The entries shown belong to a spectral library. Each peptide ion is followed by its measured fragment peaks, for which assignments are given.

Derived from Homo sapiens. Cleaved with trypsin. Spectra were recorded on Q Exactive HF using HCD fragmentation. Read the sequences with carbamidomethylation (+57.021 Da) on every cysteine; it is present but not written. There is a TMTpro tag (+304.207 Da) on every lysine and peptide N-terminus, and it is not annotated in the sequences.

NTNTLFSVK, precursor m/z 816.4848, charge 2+
173.150 | 0.08
179.170 | 0.12
230.171 | 0.43
232.177 | 0.08
233.181 | 0.48
303.273 | 0.08
305.215 | 0.40 intact tag
388.288 | 0.09
391.262 | 0.08 a1
418.300 | 0.12
419.258 | 0.36 b1
451.321 | 1.00 y1
465.337 | 0.10
520.305 | 0.13 b2
550.391 | 0.24 y2
634.350 | 0.27 b3
637.422 | 0.52 y3
707.401 | 0.12 a4
717.386 | 0.10 b4-H2O
729.391 | 0.09
735.397 | 0.51 b4
784.491 | 0.44 y4
807.976 | 0.12 parent-NH3 2+
820.487 | 0.17 a5
830.471 | 0.09 b5-H2O
848.482 | 0.52 b5
897.576 | 0.11 y5
967.556 | 0.10 a6
995.550 | 0.47 b6
998.623 | 0.13 y6
1064.573 | 0.18 b7-H2O
1082.581 | 0.27 b7
1163.642 | 0.16 b8-H2O
1181.648 | 0.12 b8
1453.812 | 0.15
1459.832 | 0.14
1470.824 | 0.40
1471.825 | 0.77
1476.844 | 0.36
1477.843 | 0.62
Estimated confidence: 99%

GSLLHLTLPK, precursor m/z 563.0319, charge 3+
110.072 | 1.00 immonium H
187.145 | 0.01 internal LT-CO
213.076 | 0.01
213.089 | 0.03
215.139 | 0.02 internal LT
223.156 | 0.04 internal LH-CO
230.171 | 0.04
233.181 | 0.03
251.150 | 0.07 internal LH
274.691 | 0.03 y2 2+
290.162 | 0.01
305.215 | 0.04 intact tag
316.177 | 0.03
334.188 | 0.03
387.237 | 0.01
388.236 | 0.01
388.288 | 0.03
392.754 | 0.03
394.255 | 0.01
406.751 | 0.33 b5 2+
449.268 | 0.07 b2
451.321 | 0.14 y1
463.294 | 0.07 b6 2+
491.801 | 0.02
504.812 | 0.18 b7-H2O 2+
513.818 | 0.06 b7 2+
534.358 | 0.04 a3
544.343 | 0.02 b3-H2O
547.367 | 0.03
548.374 | 0.75 y2
561.355 | 0.02 b8-H2O 2+
622.390 | 0.01
647.442 | 0.07 a4
661.459 | 0.07 y3
674.433 | 0.03
675.437 | 0.78 b4
762.507 | 0.09 y4
784.501 | 0.01 a5
812.496 | 0.05 b5
875.590 | 0.03 y5
Estimated confidence: 99%

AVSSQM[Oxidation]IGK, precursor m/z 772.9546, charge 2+
230.171 | 0.16
233.181 | 0.15
305.215 | 0.13 intact tag
348.257 | 0.09 a1
376.252 | 0.38 b1
388.288 | 0.04
447.325 | 0.06 a2
451.320 | 0.16 y1
475.321 | 0.24 b2
508.342 | 0.32 y2
562.353 | 0.11 b3
621.430 | 0.12 y3
649.385 | 0.07 b4
698.428 | 0.05
704.464 | 0.12 y4-CH4SO
712.922 | 0.05
732.446 | 0.05
740.954 | 1.00 parent-CH4SO 2+
749.450 | 0.05 a5
759.431 | 0.04 b5-H2O
765.440 | 0.05
777.444 | 0.15 b5
832.526 | 0.03 y5-CH4SO
860.481 | 0.13 b6-CH4SO
919.555 | 0.13 y6-CH4SO
924.480 | 0.07 b6
973.565 | 0.10 b7-CH4SO
1006.587 | 0.12 y7-CH4SO
1030.588 | 0.04 b8-CH4SO
1037.565 | 0.04 b7
1070.586 | 0.05 y7
1105.657 | 0.07 y8-CH4SO
1319.764 | 0.23
1320.764 | 0.37
1325.784 | 0.27
1326.783 | 0.33
1383.765 | 0.09
1384.764 | 0.14
1389.785 | 0.11
1390.785 | 0.13
Estimated confidence: 99%

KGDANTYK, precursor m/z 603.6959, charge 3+
110.072 | 0.40
136.076 | 0.08 immonium Y
156.077 | 0.15
179.170 | 0.13
213.958 | 0.08
230.171 | 0.24
232.177 | 0.10
233.181 | 0.46
305.214 | 0.29 intact tag
323.225 | 0.10
388.289 | 0.15
451.320 | 0.48 y1
455.287 | 0.39 b3 2+
477.261 | 0.11
547.825 | 0.08 b5 2+
568.295 | 0.30
577.381 | 0.09
589.815 | 0.12
598.353 | 0.13 b6 2+
614.385 | 0.19 y2
715.436 | 0.12 y3
748.431 | 0.12
749.427 | 0.15
789.452 | 0.08
815.962 | 0.16
824.471 | 0.50
824.972 | 1.00
827.481 | 0.30
827.980 | 0.39
829.475 | 0.09 y4
900.512 | 0.26 y5
909.567 | 0.08 b3
1072.562 | 0.11 y7
1416.762 | 0.09
1469.778 | 0.11
1470.776 | 0.18
1486.799 | 0.38
1488.798 | 0.56
1498.836 | 0.22
1500.833 | 0.19
Estimated confidence: 99%

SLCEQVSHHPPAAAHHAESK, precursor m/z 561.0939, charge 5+
101.071 | 0.08 immonium Q
102.055 | 0.20 immonium E
110.072 | 1.00 immonium H
116.017 | 0.07
199.072 | 0.07
209.104 | 0.07 internal AH
225.098 | 0.10 internal SH
230.171 | 0.06
275.126 | 0.08 internal HH
290.081 | 0.06 internal CE
305.215 | 0.11 intact tag
344.147 | 0.08 internal SHH-H2O
362.158 | 0.07 internal SHH
374.237 | 0.10
392.247 | 0.58 b1
408.225 | 0.07 internal PPAAA
433.232 | 0.05
438.250 | 0.16 y5 2+
451.320 | 0.12 y1
477.336 | 0.10 a2
487.321 | 0.11 b2-H2O
505.331 | 0.60 b2
522.357 | 0.07
538.352 | 0.18 y2
545.285 | 0.13 internal PPAAAH
555.004 | 0.06
574.353 | 0.17
613.337 | 0.06 y9 2+
637.367 | 0.06 a3
661.862 | 0.14 y10 2+
665.362 | 0.21 b3
667.398 | 0.25 y3
682.344 | 0.06
710.388 | 0.51 y11 2+
738.433 | 0.32 y4
778.919 | 0.05 y12 2+
794.405 | 0.13 b4
875.491 | 0.11 y5
922.464 | 0.08 b5
1259.627 | 0.07
Estimated confidence: 99%

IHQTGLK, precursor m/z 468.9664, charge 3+
101.071 | 0.38 immonium Q
110.072 | 0.75 immonium H
155.093 | 0.03
184.108 | 0.03
185.093 | 0.04
212.103 | 0.05 internal QT-H2O
213.814 | 0.04
230.114 | 0.05 internal QT
230.171 | 0.08
233.180 | 0.08
252.098 | 0.03
264.185 | 0.06
266.125 | 0.07 internal HQ
269.125 | 0.03
278.182 | 0.15 b2 2+
286.696 | 0.28
304.231 | 0.03
305.215 | 0.26 intact tag
328.214 | 0.07
342.212 | 0.19 b3 2+
369.734 | 0.04
370.723 | 0.03
383.730 | 0.06 b4-H2O 2+
388.288 | 0.07
390.304 | 0.25 a1
392.735 | 0.05 b4 2+
412.242 | 0.05 b5-H2O 2+
412.735 | 0.03 b5-NH3 2+
416.765 | 0.06 y5-H2O 2+
418.299 | 1.00 b1
421.247 | 0.07 b5 2+
451.321 | 0.66 y1
527.364 | 0.19 a2
529.304 | 0.04
538.353 | 0.03
555.358 | 0.67 b2
564.405 | 0.15 y2
621.426 | 0.36 y3
722.475 | 0.29 y4
833.509 | 0.04 y5-NH3
Estimated confidence: 99%